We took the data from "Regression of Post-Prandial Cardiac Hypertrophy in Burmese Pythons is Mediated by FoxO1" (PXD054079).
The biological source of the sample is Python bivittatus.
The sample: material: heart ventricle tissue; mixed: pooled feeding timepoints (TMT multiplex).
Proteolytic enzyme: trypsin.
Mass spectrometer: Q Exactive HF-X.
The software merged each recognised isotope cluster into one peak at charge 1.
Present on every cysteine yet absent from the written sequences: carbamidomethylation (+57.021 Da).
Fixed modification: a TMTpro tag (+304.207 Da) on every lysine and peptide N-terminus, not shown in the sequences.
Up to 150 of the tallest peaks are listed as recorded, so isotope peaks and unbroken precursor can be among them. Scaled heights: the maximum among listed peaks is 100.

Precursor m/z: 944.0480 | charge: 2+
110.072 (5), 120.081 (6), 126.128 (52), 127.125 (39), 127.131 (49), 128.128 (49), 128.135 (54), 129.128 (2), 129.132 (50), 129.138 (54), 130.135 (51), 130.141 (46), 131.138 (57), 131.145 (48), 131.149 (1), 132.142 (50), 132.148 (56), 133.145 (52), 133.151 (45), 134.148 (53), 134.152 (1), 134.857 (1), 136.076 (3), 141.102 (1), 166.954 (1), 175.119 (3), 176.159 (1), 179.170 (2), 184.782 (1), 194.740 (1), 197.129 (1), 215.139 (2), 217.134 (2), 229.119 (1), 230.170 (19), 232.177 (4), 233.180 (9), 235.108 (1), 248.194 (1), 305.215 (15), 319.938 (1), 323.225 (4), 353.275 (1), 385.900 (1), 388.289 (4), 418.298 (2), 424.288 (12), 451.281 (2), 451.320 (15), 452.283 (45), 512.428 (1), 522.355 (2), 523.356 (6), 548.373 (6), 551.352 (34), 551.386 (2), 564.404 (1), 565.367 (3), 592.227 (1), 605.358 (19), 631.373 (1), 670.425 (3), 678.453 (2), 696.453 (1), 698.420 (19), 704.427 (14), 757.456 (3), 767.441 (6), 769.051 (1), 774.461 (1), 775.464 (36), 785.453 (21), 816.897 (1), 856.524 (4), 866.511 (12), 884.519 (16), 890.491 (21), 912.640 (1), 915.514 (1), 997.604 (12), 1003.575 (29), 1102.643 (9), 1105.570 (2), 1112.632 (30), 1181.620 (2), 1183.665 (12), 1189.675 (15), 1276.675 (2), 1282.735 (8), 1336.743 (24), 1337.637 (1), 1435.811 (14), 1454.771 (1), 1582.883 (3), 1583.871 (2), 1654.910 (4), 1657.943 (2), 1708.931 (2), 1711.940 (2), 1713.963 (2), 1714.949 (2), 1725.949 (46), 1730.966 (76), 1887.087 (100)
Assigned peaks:
  451.320 y1 +K
  605.358 y3 +N(-nh3)G
  704.427 y4 +V
  775.464 y5 +A
  890.491 y6 +D
  1003.575 y7 +L
  1102.643 y8 +V
  1189.675 y9 +S
  1336.743 y10 +F
  1435.811 y11 +V
  452.283 b1 +F
  551.352 b2 +V
  698.420 b3 +F
  785.453 b4 +S
  884.519 b5 +V
  997.604 b6 +L
  1112.632 b7 +D
  1183.665 b8 +A
  1282.735 b9 +V
  767.441 b4-H2O
  866.511 b5-H2O
  424.288 a1
  523.356 a2
  670.425 a3
  757.456 a4
  856.524 a5
  1887.087 p
  229.119 int LD
  235.108 int FS
  120.081 imm(F)
  305.215 cleaved tag
  126.128 tag reporter
  127.125 tag reporter
  127.131 tag reporter
  128.128 tag reporter
  128.135 tag reporter
  129.128 tag reporter
  129.132 tag reporter
  129.138 tag reporter
  130.135 tag reporter
  130.141 tag reporter
  131.138 tag reporter
  131.145 tag reporter
  131.149 tag reporter
  132.142 tag reporter
  132.148 tag reporter
  133.145 tag reporter
  133.151 tag reporter
  134.148 tag reporter
  134.152 tag reporter
Possible sequences:
1. FVFSVLDAVN(-nh3)GK [0.75]
Neutral mass: 1886.081 Da